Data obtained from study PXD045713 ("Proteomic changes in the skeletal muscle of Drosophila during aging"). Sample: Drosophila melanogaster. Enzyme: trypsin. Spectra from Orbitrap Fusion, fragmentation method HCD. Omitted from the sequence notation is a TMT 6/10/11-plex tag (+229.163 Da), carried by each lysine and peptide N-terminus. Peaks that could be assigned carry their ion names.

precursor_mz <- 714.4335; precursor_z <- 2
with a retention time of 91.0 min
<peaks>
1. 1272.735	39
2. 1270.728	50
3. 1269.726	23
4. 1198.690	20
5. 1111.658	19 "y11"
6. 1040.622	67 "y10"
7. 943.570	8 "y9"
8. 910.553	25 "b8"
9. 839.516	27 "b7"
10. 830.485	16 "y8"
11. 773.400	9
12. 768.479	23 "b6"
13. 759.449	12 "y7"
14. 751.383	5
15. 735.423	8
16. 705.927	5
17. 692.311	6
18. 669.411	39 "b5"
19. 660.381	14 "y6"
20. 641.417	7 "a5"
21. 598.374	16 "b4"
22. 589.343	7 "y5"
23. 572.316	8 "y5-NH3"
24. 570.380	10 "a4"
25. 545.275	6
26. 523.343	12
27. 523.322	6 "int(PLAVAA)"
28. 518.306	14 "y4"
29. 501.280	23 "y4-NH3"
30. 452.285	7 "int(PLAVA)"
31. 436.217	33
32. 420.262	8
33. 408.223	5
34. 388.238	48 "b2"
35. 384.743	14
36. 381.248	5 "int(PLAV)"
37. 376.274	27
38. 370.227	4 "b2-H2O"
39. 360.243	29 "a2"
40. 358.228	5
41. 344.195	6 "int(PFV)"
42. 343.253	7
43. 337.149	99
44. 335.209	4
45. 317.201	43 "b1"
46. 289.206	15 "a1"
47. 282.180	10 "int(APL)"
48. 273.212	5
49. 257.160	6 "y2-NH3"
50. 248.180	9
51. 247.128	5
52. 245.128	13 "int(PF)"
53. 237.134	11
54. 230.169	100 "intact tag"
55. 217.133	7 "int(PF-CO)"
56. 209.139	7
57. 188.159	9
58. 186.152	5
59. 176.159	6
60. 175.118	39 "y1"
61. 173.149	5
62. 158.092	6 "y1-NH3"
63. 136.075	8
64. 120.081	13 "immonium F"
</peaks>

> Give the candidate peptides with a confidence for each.
- SAPLAVAAPFVR (99%)

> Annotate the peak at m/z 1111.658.
It is y11 at m/z 1111.658: the last 11 residues (APLAVAAPFVR), charge 1+.